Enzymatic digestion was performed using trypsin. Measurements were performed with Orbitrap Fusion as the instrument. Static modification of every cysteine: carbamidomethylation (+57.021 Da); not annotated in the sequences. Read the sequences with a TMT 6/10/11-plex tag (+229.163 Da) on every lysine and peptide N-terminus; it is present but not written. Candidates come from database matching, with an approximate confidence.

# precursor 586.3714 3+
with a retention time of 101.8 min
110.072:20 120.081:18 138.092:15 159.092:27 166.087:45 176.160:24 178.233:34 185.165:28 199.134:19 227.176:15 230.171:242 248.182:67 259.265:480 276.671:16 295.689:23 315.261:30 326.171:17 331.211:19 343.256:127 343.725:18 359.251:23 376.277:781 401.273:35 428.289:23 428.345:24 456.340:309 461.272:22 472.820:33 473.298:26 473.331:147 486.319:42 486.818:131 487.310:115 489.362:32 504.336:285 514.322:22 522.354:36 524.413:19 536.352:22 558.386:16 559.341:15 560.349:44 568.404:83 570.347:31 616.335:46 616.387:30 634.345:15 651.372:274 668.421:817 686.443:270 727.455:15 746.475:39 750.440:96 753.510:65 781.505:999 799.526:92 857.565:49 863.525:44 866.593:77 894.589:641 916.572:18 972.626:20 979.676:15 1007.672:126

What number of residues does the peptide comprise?
Its length is 11 residues.

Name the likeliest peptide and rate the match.
#1 LLPDLLLVM[Oxidation]QK (prob. 99%)

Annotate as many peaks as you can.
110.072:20 [unassigned] 120.081:18 [unassigned] 138.092:15 [unassigned] 159.092:27 [unassigned] 166.087:45 [unassigned] 176.160:24 [unassigned] 178.233:34 [unassigned] 185.165:28 [unassigned] 199.134:19 [unassigned] 227.176:15 [int. LL] 230.171:242 [whole tag] 248.182:67 [unassigned] 259.265:480 [unassigned] 276.671:16 [unassigned] 295.689:23 [unassigned] 315.261:30 [a1] 326.171:17 [int. LPD] 331.211:19 [unassigned] 343.256:127 [b1] 343.725:18 [unassigned] 359.251:23 [y1-NH3] 376.277:781 [y1] 401.273:35 [unassigned] 428.289:23 [unassigned] 428.345:24 [a2] 456.340:309 [b2] 461.272:22 [unassigned] 472.820:33 [unassigned] 473.298:26 [unassigned] 473.331:147 [unassigned] 486.319:42 [unassigned] 486.818:131 [unassigned] 487.310:115 [y2-NH3] 489.362:32 [unassigned] 504.336:285 [y2] 514.322:22 [unassigned] 522.354:36 [unassigned] 524.413:19 [unassigned] 536.352:22 [unassigned] 558.386:16 [unassigned] 559.341:15 [unassigned] 560.349:44 [unassigned] 568.404:83 [unassigned] 570.347:31 [unassigned] 616.335:46 [unassigned] 616.387:30 [unassigned] 634.345:15 [y3-NH3] 651.372:274 [y3] 668.421:817 [b4] 686.443:270 [y4-CH4SO] 727.455:15 [unassigned] 746.475:39 [unassigned] 750.440:96 [y4] 753.510:65 [a5] 781.505:999 [b5] 799.526:92 [y5-CH4SO] 857.565:49 [unassigned] 863.525:44 [y5] 866.593:77 [a6] 894.589:641 [b6] 916.572:18 [unassigned] 972.626:20 [unassigned] 979.676:15 [a7] 1007.672:126 [b7]

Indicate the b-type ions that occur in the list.
b1, b2, b4, b5, b6 and b7.

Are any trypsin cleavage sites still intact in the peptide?
No missed sites.